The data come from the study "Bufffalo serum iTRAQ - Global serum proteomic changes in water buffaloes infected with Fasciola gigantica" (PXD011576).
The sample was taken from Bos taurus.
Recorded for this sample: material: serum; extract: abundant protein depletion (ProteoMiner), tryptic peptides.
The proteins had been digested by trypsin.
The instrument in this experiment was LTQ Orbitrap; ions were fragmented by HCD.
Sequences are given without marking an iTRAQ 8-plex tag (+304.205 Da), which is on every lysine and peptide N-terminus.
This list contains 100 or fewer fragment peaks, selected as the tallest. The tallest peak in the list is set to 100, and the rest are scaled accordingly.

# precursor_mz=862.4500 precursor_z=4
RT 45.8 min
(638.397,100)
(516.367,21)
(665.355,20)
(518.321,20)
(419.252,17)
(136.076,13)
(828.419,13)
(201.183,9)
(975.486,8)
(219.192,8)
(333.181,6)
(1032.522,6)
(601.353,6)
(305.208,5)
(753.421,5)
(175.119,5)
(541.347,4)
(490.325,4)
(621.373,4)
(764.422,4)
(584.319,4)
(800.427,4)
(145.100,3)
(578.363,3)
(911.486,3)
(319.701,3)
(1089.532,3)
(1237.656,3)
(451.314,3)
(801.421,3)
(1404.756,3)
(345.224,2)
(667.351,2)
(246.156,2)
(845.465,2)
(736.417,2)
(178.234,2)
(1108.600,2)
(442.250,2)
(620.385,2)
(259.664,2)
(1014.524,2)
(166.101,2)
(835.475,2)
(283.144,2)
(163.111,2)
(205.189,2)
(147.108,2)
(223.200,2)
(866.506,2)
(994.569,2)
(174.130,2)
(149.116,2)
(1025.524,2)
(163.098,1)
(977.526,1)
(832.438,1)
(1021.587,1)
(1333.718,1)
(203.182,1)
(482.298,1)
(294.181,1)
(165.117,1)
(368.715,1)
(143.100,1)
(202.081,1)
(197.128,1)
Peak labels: y6 = 638.397, b3 = 665.355, b2 = 518.321, b1 = 419.252, Y immonium = 136.076, b4 = 828.419, b5 = 975.486, b6 = 1032.522, y7 = 753.421, y1 = 175.119, y5 = 541.347, a2 = 490.325, y6-NH3 = 621.373, b4-CH4SO = 764.422, a4 = 800.427, b5-CH4SO = 911.486, y6++ = 319.701, b7 = 1089.532, y11 = 1237.656, y3 = 345.224, y2 = 246.156, y10 = 1108.600, y12++ = 835.475, y8 = 866.506, y9 = 994.569, y9-NH3 = 977.526, y16++ = 1021.587, PPV internal = 294.181, NS internal = 202.081, PV internal = 197.128
Top candidate: NVM[Oxidation]YFGGNSDASTIKENQIDPPVVAR
Confidence in the match: 99%
Next best: none found
Mods: oxidation on M3
Chemical formula: C136[13C]14H240N40[15N]2O48S
Theoretical neutral mass: 3445.7761 Da
Precursor mass error: -1.5 ppm
Intensity explained: 69%
Bond coverage: 19 of 25
Protein: Coagulation factor V (F5, Q28107)
Location: 2001-2026
Protein's organism: Bos taurus
Neutral mass: 3445.771 Da